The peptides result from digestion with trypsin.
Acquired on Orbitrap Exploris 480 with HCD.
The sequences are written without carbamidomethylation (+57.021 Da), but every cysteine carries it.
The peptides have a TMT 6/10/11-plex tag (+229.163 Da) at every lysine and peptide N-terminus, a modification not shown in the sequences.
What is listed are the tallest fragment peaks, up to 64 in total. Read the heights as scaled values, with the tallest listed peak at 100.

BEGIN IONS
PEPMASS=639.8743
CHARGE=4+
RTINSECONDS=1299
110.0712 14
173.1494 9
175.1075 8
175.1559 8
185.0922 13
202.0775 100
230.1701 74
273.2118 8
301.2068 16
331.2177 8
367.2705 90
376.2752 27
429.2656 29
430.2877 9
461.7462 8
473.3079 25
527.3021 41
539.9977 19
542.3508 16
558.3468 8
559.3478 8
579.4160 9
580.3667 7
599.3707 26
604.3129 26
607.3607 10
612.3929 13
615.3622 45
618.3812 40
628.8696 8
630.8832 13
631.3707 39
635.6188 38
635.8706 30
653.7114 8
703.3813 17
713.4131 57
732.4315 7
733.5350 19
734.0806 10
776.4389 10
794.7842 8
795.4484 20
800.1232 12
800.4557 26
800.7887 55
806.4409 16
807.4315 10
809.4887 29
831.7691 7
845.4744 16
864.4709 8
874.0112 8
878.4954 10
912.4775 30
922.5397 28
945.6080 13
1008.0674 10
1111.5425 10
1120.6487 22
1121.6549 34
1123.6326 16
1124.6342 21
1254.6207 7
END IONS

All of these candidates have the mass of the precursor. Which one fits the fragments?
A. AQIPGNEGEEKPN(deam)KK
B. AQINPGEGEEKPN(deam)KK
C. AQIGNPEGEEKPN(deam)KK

Answer: C

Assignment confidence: secure
Labelled peaks:
- tag ion, 230.1701
- a1+, 273.2118
- b1+, 301.2068
- y2++, 367.2705
- y1+, 376.2752
- b2+, 429.2656
- y4++, 473.3079
- y8+++, 539.9977
- b3+, 542.3508
- b4+, 599.3707
- y10+++, 615.3622
- precursor-NH3++++, 635.6188
- precursor-NH3++++ M+1, 635.8706
- b5+, 713.4131
- y2+, 733.5350
- b11++, 806.4409
- y8++, 809.4887
- y9++, 874.0112
- b13++, 912.4775
- y10++, 922.5397
- y4+, 945.6080
- y12++, 1008.0674
- b10+, 1254.6207